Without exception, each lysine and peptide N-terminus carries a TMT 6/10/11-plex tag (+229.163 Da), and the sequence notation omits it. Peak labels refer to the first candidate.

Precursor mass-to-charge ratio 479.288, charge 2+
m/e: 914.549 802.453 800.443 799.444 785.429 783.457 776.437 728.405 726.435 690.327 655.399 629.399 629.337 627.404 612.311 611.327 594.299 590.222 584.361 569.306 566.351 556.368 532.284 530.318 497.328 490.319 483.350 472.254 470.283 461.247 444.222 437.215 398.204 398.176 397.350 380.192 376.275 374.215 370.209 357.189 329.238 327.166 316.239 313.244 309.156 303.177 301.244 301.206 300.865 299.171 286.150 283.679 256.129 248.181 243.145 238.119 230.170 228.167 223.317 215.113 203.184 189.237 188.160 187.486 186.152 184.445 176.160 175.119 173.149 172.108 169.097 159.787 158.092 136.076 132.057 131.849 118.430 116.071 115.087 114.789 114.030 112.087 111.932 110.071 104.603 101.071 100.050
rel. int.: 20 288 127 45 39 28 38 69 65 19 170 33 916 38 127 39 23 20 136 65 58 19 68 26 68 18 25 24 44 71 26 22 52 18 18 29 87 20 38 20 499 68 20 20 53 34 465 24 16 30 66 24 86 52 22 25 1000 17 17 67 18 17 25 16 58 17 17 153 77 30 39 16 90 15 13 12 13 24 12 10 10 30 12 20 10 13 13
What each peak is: 175.119 y1; 303.177 y3; 374.215 y4; 461.247 y5; 532.284 y6; 629.337 y7; 329.238 b1; 497.328 b3; 584.361 b4; 655.399 b5; 726.435 b6; 783.457 b7; 158.092 y1-NH3; 215.113 y2-NH3; 286.150 y3-NH3; 357.189 y4-NH3; 444.222 y5-NH3; 611.327 y7-H2O; 612.311 y7-NH3; 566.351 b4-H2O; 301.244 a1; 556.368 a4; 627.404 a5; 470.283 prec-H2O++; 169.097 PA internal; 238.119 PAS-H2O internal; 256.129 PAS internal; 327.166 PASA internal; 398.204 PASAA internal; 112.087 R-NH3 immonium; 230.170 cleaved tag
Likeliest peptide: VPASAAGR
Match probability: 99%
Formula: C38[13C]4H73N12[15N]O12; Matched intensity: 71%; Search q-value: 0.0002; Species: Canis lupus; Precursor neutral mass: 956.561 Da; Order taken from the database: none

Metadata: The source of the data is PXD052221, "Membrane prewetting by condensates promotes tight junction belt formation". Organism(s): Canis lupus familiaris. Sample details: strain: MDCK-II. Cleaved with trypsin. Run on Orbitrap Fusion Lumos.